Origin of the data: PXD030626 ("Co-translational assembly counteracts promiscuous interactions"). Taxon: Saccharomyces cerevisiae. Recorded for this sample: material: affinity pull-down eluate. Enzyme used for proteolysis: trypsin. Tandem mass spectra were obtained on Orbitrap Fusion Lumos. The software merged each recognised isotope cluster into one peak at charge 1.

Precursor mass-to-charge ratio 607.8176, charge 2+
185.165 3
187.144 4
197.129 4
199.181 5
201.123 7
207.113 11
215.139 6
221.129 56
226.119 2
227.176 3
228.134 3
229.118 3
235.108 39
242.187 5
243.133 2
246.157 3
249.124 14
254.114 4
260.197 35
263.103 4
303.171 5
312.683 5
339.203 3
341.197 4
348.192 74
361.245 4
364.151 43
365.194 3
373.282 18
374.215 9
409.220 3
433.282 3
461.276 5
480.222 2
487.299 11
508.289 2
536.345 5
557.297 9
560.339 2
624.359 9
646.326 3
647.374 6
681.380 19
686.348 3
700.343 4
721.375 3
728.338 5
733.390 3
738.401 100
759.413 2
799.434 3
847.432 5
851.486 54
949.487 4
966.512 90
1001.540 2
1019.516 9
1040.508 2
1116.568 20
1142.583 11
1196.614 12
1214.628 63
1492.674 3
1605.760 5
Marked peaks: internal-DL-CO = 201.123; a2+ = 221.129; internal-LGG = 228.134; internal-DL = 229.118; internal-FD-CO = 235.108; y2+ = 246.157; b2+ = 249.124; internal-FD = 263.103; y5++ = 312.683; y6++ = 341.197; b3+ = 364.151; internal-LGGH = 365.194; y3+ = 374.215; y4+ = 487.299; y10++ = 557.297; y5+ = 624.359; y6+ = 681.380; a7+ = 700.343; y7-NH3+ = 721.375; b7+ = 728.338; y7+ = 738.401; y8+ = 851.486; y9-NH3+ = 949.487; y9+ = 966.512; b10+ = 1040.508; parent+ = 1214.628
Top candidate: TFDLGGHIQAR
Conf.: 0.99
Modified residues: none; Chemical formula: C53H83N17O16; Intensity explained: 66%; Cleavages seen: 10 of 10; Organism: Saccharomyces cerevisiae; Observed mass: 1213.621 Da; Specificity: one end was not made by the enzyme